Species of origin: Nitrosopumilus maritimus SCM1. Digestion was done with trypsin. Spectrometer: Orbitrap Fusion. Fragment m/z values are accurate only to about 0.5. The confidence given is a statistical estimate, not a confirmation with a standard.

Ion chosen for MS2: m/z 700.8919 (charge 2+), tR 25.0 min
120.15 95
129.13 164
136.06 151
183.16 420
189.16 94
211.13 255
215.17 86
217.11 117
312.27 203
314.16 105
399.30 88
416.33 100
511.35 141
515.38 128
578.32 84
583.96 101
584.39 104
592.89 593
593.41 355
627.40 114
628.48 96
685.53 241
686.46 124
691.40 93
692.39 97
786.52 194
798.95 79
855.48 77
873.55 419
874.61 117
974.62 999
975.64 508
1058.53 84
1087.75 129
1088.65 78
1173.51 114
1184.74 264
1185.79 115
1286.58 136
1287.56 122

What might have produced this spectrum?
SEPITSTGIVLAGR 0.99

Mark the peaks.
{"y4": 416.33, "y5": 515.38, "y6": 628.48, "y7": 685.53, "y8": 786.52, "y9": 873.55, "y10": 974.62, "y11": 1087.75, "y12": 1184.74, "y12++": 592.89, "b2": 217.11, "b3": 314.16, "y2-NH3": 215.17, "y9-H2O": 855.48, "y12-H2O++": 583.96, "a2": 189.16, "a4 or y4-NH3": 399.30, "y7 M+1": 686.46, "y9 M+1": 874.61, "y10 M+1": 975.64, "y11 M+1": 1088.65, "y12 M+1": 1185.79}

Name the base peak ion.
The m/z 974.62 peak is y10, meaning the last 10 residues (TSTGIVLAGR), charge 1+.

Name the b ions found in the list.
b2 and b3.

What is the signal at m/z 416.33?
The ion y4 accounts for m/z 416.33: the last 4 residues (LAGR), charge 1+.

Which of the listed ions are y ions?
y4, y5, y6, y7, y8, y9, y10, y11 and y12.